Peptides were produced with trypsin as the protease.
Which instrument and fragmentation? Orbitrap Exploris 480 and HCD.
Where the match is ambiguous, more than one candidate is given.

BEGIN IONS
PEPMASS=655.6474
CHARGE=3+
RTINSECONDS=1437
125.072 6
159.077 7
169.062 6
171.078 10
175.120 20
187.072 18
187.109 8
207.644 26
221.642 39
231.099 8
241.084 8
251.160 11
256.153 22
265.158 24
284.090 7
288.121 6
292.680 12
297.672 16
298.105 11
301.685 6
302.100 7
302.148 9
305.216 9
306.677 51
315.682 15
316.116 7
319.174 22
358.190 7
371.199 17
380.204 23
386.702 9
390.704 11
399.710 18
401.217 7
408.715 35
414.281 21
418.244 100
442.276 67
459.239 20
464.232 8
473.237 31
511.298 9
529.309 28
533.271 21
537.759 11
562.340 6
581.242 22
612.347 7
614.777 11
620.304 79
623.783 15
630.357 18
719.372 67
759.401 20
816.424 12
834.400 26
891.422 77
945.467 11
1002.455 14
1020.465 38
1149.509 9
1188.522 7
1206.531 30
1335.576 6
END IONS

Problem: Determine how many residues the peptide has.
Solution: 16 residues in total.

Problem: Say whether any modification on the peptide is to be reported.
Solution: Yes - a TMTpro tag on the N-terminus.

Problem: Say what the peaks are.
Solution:
175.120,y1
319.174,y3
418.244,y4
533.271,y5
620.304,y6
719.372,y7
834.400,y8
891.422,y9
1020.465,y10
1149.509,y11
1206.531,y12
1335.576,y13
442.276,b1
221.642,b1 2+
529.309,b2
265.158,b2 2+
630.357,b3
315.682,b3 2+
759.401,b4
380.204,b4 2+
816.424,b5
408.715,b5 2+
945.467,b6
473.237,b6 2+
537.759,b7 2+
623.783,b9 2+
302.148,y3-NH3
401.217,y4-NH3
1002.455,y10-H2O
1188.522,y12-H2O
511.298,b2-H2O
256.153,b2-H2O 2+
612.347,b3-H2O
306.677,b3-H2O 2+
371.199,b4-H2O 2+
399.710,b5-H2O 2+
464.232,b6-H2O 2+
614.777,b9-H2O 2+
414.281,a1
159.077,internal EG-CO
169.062,internal EG-H2O
187.072,internal EG
187.109,internal VS
231.099,internal TE
284.090,internal EGD-H2O
288.121,internal TEG
298.105,internal EGE-H2O
302.100,internal EGD
316.116,internal EGE
305.216,cleaved tag

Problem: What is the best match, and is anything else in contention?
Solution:
#1 [TMTpro]-HSTEGEEGDVSDVGSR (0.99)

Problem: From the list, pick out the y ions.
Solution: y1, y3, y4, y5, y6, y7, y8, y9, y10, y11, y12 and y13.